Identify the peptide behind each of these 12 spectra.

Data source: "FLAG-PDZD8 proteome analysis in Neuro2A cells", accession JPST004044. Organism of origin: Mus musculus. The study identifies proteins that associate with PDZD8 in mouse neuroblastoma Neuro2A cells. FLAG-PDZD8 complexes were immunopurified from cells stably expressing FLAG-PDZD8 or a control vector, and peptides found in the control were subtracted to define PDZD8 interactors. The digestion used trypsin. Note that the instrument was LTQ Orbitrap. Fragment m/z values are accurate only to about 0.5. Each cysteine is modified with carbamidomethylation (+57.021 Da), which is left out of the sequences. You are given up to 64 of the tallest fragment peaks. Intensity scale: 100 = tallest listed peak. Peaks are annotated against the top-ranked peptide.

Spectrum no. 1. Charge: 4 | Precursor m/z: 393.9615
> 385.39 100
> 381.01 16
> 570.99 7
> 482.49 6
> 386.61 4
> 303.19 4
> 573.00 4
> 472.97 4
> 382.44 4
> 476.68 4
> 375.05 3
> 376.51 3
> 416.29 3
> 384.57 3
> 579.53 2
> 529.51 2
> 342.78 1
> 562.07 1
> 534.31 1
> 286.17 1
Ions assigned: 303.19 is y2 +QR, 416.29 is y3 +L, 472.97 is y7^2, 573.00 is y9^2 +SI, 381.01 is b9-NH3^3 or b9-H2O^3
Proposed sequence: KYHSIRQEDLQR [secure]
Modified residues: none | Calculated mass: 1571.8168 Da | Share of listed intensity explained: 18% | Backbone bonds with an ion: 4 of 11

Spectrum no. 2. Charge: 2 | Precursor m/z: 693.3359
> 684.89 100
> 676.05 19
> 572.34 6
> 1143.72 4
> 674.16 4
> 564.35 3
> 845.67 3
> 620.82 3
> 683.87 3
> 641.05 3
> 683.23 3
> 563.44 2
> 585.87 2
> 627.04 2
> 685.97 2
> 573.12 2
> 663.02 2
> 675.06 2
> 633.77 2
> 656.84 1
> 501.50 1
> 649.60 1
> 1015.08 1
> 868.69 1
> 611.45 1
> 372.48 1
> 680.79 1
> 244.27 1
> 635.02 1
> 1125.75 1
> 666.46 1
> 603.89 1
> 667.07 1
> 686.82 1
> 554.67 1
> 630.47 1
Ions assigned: 845.67 is y7, 1143.72 is y10 +PSN
Proposed sequence: QNPSNTNEEKPK [secure]
Modified residues: none | Calculated mass: 1384.6583 Da | Share of listed intensity explained: 4% | Backbone bonds with an ion: 2 of 11

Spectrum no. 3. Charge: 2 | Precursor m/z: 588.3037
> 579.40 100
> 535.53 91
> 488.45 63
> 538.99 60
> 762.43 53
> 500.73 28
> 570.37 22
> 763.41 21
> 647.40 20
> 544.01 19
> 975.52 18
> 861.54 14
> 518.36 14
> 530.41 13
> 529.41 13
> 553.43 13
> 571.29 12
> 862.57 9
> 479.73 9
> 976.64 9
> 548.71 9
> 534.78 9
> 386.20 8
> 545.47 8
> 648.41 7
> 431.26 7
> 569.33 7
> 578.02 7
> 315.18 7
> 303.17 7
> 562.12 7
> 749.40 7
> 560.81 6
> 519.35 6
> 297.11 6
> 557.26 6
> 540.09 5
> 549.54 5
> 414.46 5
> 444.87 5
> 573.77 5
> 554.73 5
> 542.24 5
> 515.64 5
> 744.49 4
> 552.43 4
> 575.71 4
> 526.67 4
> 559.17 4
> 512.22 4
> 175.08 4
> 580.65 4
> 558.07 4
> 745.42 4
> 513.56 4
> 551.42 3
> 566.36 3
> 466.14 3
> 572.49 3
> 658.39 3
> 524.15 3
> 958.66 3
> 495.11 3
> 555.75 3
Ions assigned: 175.08 is y1 +R, 303.17 is y2 +Q, 518.36 is y4 +SK, 647.40 is y5 +E, 762.43 is y6 +D, 861.54 is y7 +V, 975.52 is y8 +N, 488.45 is y8^2, 538.99 is y9^2 +T, 315.18 is b3 +VTN, 529.41 is b5 +VD, 658.39 is b6 +E, 744.49 is y6-H2O, 297.11 is b3-H2O, 512.22 is b5-NH3, 386.20 is a4, 579.40 is precursor-H2O^2, 519.35 is y4 isotope, 648.41 is y5 isotope, 763.41 is y6 isotope, 862.57 is y7 isotope, 976.64 is y8 isotope
Proposed sequence: VTNVDESKQR [secure]
Modified residues: none | Calculated mass: 1174.5942 Da | Share of listed intensity explained: 54% | Backbone bonds with an ion: 8 of 9

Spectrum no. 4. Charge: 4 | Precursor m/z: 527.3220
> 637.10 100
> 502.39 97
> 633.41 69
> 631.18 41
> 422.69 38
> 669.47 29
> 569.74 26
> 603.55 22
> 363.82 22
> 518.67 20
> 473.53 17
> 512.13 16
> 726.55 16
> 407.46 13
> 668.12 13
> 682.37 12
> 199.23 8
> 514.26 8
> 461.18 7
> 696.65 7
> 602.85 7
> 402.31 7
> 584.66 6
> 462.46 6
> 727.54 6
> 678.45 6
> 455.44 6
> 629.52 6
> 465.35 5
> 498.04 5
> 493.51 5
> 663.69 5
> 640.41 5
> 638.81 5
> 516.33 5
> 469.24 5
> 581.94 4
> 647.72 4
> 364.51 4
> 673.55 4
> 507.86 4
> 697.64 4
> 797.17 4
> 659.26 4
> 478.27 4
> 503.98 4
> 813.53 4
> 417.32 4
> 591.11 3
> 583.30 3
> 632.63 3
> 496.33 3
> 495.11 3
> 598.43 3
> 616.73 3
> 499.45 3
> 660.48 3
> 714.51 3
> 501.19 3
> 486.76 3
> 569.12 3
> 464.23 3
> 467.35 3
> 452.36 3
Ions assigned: 417.32 is y3 +NRK, 629.52 is y5 +VL, 726.55 is y6 +P, 363.82 is y6^2, 813.53 is y7 +S, 407.46 is y7^2, 422.69 is y12^3, 569.74 is y16^3, 637.10 is y18^3 +TT, 669.47 is y19^3 +P, 199.23 is b2 +TP, 514.26 is b5 +TTL, 714.51 is b7 +SI, 682.37 is b14-H2O^2 or b14-NH3^2, 727.54 is y6 isotope
Proposed sequence: TPTTLSIKPLGAISPVLNRK [secure]
Modified residues: none | Calculated mass: 2105.2572 Da | Share of listed intensity explained: 38% | Backbone bonds with an ion: 10 of 19

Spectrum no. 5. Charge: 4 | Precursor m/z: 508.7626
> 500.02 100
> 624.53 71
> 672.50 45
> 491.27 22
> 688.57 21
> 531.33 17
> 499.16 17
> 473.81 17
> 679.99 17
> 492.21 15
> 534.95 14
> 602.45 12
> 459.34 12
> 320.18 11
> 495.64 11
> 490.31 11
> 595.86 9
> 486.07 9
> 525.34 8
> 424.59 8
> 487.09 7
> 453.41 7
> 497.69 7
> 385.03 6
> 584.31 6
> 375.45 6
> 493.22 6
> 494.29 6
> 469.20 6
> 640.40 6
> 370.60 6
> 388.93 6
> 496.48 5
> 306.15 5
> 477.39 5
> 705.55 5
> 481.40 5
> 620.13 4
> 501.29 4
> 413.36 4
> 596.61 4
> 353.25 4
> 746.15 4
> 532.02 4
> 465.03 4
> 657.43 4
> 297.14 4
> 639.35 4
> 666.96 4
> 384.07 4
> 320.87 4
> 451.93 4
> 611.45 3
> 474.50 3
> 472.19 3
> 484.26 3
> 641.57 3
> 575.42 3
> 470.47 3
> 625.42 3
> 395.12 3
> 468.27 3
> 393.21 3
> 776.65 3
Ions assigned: 473.81 is y10^2, 531.33 is y11^2 +D, 595.86 is y12^2 +E, 624.53 is y13^2 +G, 688.57 is y14^2 +Q, 459.34 is y14^3, 602.45 is y18^3, 657.43 is b6, 525.34 is b5-NH3, 534.95 is b10-H2O^2
Proposed sequence: QVKSVDQGEDVAAGKQSSAK [secure]
Modified residues: none | Calculated mass: 2031.0233 Da | Share of listed intensity explained: 29% | Backbone bonds with an ion: 6 of 19

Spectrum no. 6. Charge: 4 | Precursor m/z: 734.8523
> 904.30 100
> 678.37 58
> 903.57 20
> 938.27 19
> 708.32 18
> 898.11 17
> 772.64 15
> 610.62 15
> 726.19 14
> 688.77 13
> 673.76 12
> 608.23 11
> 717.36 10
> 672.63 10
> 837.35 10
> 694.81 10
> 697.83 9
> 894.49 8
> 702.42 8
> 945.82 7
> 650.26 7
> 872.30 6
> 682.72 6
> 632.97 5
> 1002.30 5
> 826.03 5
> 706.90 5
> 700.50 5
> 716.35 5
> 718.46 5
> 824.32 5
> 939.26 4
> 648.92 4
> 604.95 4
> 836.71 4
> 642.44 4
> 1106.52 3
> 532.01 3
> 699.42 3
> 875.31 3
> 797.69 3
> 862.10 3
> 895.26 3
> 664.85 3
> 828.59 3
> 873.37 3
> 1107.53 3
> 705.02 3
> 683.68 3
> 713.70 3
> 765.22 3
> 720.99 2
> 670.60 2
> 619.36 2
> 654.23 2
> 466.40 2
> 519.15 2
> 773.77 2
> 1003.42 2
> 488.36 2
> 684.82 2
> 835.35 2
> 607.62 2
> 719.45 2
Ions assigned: 488.36 is y4, 700.50 is y6 +LV, 608.23 is y12^2, 672.63 is y13^2 +E, 772.64 is y15^2 +AE, 837.35 is y16^2 +E, 894.49 is y17^2 +D, 938.27 is y18^2 +S
Proposed sequence: LNPHKDNDGASDEAEEGGSQGKLVEALR [secure]
Modified residues: none | Calculated mass: 2935.3908 Da | Share of listed intensity explained: 15% | Backbone bonds with an ion: 8 of 27

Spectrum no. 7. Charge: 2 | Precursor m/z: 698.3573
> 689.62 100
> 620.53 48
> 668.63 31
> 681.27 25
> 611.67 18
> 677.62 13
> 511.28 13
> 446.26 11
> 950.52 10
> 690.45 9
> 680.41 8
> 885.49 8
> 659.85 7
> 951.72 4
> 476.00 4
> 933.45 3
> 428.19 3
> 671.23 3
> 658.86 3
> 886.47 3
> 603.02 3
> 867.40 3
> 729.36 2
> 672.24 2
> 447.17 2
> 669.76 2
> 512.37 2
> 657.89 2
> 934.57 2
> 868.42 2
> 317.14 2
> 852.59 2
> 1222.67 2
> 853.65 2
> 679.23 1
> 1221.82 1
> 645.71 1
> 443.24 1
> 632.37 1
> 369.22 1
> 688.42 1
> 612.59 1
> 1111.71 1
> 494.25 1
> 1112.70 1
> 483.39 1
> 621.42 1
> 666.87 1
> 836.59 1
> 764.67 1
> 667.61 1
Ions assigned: 446.26 is y4, 885.49 is y8, 620.53 is y11^2 +QPE, 511.28 is b4, 950.52 is b8, 476.00 is b8^2, 428.19 is y4-H2O, 867.40 is y8-H2O, 933.45 is b8-NH3, 611.67 is b11^2 or y11-H2O^2, 689.62 is precursor-H2O^2, 447.17 is y4 isotope, 512.37 is b4 isotope, 886.47 is y8 isotope, 934.57 is b8-NH3 isotope, 951.72 is b8 isotope
Proposed sequence: RQPEPRADEAAR [secure]
Modified residues: none | Calculated mass: 1394.7015 Da | Share of listed intensity explained: 63% | Backbone bonds with an ion: 3 of 11

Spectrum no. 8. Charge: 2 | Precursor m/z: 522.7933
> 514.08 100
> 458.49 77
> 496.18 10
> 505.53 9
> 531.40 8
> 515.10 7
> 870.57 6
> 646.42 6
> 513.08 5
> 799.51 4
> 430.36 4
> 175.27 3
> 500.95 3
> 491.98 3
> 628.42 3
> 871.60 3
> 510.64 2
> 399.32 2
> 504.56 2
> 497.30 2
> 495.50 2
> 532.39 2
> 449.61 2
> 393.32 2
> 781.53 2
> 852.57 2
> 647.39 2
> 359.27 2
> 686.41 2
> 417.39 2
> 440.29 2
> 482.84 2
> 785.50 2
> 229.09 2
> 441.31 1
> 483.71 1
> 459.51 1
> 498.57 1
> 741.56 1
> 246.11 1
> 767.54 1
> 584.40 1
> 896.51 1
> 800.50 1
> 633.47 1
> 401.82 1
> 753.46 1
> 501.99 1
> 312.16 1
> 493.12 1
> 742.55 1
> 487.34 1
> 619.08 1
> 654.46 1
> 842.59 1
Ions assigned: 175.27 is y1 +R, 430.36 is y4 +ALA, 531.40 is y5 +T, 646.42 is y6 +D, 458.49 is y8^2 +LR, 399.32 is b3 +ELR, 799.51 is b7, 870.57 is b8 +A, 628.42 is y6-H2O, 496.18 is b4-H2O, 781.53 is b7-H2O, 852.57 is b8-H2O, 514.08 is precursor-H2O^2, 532.39 is y5 isotope, 647.39 is y6 isotope, 800.50 is b7 isotope, 871.60 is b8 isotope
Proposed sequence: ELRDTALAR [secure]
Modified residues: none | Calculated mass: 1043.5724 Da | Share of listed intensity explained: 75% | Backbone bonds with an ion: 6 of 8

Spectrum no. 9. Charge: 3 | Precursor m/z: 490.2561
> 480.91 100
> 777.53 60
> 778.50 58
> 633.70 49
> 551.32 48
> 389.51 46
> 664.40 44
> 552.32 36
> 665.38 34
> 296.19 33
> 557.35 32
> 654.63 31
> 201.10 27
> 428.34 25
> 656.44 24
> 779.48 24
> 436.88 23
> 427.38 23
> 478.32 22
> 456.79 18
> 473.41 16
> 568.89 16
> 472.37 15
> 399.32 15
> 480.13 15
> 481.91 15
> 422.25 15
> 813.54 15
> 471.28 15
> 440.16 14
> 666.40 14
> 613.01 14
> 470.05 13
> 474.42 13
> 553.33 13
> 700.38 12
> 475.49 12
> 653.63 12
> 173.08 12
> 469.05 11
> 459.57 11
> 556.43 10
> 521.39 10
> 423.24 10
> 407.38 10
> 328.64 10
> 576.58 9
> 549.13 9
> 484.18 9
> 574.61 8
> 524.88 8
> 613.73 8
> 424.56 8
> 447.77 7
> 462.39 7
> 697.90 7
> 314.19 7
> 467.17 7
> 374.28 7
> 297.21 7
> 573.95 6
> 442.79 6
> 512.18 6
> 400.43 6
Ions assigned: 428.34 is y4, 557.35 is y5 +E, 656.44 is y6 +V, 442.79 is y8^2 +DL, 201.10 is b2 +LS, 427.38 is b4 +EP, 700.38 is b7 +GTD, 813.54 is b8 +L, 407.38 is b8^2, 456.79 is b9^2 +V, 521.39 is b10^2 +E, 314.19 is y3-NH3, 447.77 is b9-H2O^2, 399.32 is a4
Proposed sequence: LSEPGTDLVEPSPK [probable]
Modified residues: none | Calculated mass: 1467.7457 Da | Share of listed intensity explained: 19% | Backbone bonds with an ion: 7 of 13

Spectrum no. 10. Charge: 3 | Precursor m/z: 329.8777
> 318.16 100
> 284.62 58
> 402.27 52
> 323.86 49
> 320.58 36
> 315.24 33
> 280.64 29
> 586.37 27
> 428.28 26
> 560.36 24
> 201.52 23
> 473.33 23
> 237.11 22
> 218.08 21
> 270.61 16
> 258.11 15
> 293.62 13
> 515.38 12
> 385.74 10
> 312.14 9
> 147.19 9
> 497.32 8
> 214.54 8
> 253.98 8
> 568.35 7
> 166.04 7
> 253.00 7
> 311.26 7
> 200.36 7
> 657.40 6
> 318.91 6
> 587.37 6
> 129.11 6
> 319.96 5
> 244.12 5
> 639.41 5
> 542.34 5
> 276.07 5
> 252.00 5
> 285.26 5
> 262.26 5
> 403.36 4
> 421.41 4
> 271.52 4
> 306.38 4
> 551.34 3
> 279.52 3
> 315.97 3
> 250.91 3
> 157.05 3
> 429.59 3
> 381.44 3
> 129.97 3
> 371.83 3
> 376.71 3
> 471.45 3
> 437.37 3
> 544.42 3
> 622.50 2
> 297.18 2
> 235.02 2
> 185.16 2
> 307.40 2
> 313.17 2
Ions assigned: 147.19 is y1 +K, 218.08 is y2 +A, 402.27 is y4 +AL, 473.33 is y5 +A, 237.11 is y5^2, 560.36 is y6 +S, 280.64 is y6^2, 315.24 is b3 +KSV, 428.28 is b4 +L, 515.38 is b5 +S, 258.11 is b5^2, 586.37 is b6 +A, 293.62 is b6^2, 657.40 is b7 +A, 385.74 is b8^2 +L, 129.11 is y1-H2O, 297.18 is b3-H2O, 497.32 is b5-H2O, 284.62 is b6-H2O^2, 639.41 is b7-H2O, 323.86 is precursor-H2O^3, 403.36 is y4 isotope, 587.37 is b6 isotope
Proposed sequence: KSVLSAALAK [secure]
Modified residues: none | Calculated mass: 986.6124 Da | Share of listed intensity explained: 58% | Backbone bonds with an ion: 7 of 9

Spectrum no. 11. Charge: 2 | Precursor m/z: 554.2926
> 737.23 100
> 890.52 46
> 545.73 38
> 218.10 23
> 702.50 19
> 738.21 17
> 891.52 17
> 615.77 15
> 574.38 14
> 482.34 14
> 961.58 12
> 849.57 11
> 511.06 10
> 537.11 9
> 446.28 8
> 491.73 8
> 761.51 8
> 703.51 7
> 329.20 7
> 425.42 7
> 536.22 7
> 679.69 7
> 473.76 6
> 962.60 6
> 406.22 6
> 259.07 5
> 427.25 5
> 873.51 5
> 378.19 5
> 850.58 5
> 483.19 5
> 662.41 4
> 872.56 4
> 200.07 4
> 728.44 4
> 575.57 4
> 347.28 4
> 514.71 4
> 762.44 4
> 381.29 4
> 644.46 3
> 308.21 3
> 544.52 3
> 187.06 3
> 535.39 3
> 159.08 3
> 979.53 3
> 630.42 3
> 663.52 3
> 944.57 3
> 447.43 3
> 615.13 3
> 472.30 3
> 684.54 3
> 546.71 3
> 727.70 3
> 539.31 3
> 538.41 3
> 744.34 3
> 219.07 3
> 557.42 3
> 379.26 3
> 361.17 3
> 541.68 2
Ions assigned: 218.10 is y2 +AK, 347.28 is y3 +E, 446.28 is y4 +V, 574.38 is y5 +Q, 702.50 is y6 +K, 849.57 is y7 +F, 482.34 is y8^2 +N, 511.06 is y9^2 +G, 406.22 is b4, 662.41 is b6 +KQ, 761.51 is b7 +V, 890.52 is b8 +E, 961.58 is b9 +A, 557.42 is y5-NH3, 684.54 is y6-H2O, 644.46 is b6-H2O, 744.34 is b7-NH3, 872.56 is b8-H2O, 873.51 is b8-NH3, 944.57 is b9-NH3, 378.19 is a4, 545.73 is precursor-H2O^2, 447.43 is y4 isotope, 575.57 is y5 isotope, 703.51 is y6 isotope, 762.44 is b7 isotope, 850.58 is y7 isotope, 891.52 is b8 isotope, 962.60 is b9 isotope
Proposed sequence: SGNFKQVEAK [secure]
Modified residues: none | Calculated mass: 1106.5720 Da | Share of listed intensity explained: 52% | Backbone bonds with an ion: 9 of 9

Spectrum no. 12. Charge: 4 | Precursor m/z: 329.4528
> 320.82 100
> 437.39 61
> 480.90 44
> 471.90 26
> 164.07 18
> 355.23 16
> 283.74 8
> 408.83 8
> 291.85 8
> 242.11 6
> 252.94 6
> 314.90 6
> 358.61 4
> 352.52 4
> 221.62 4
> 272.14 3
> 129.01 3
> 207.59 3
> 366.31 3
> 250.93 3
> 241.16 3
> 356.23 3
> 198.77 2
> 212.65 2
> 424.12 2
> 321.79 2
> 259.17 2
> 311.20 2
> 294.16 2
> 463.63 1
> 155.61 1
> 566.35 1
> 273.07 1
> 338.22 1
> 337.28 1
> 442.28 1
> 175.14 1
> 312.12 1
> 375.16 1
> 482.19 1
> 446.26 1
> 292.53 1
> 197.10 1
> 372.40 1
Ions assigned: 283.74 is y5^2, 408.83 is y7^2 +IH, 437.39 is y8^2 +G, 291.85 is y8^3, 480.90 is y9^2 +S, 320.82 is y9^3, 242.11 is b2 +KL, 355.23 is b3 +I, 221.62 is b4^2 +S, 471.90 is y9-H2O^2, 356.23 is b3 isotope
Proposed sequence: KLISGIHPPPQK [secure]
Modified residues: none | Calculated mass: 1313.7820 Da | Share of listed intensity explained: 77% | Backbone bonds with an ion: 5 of 11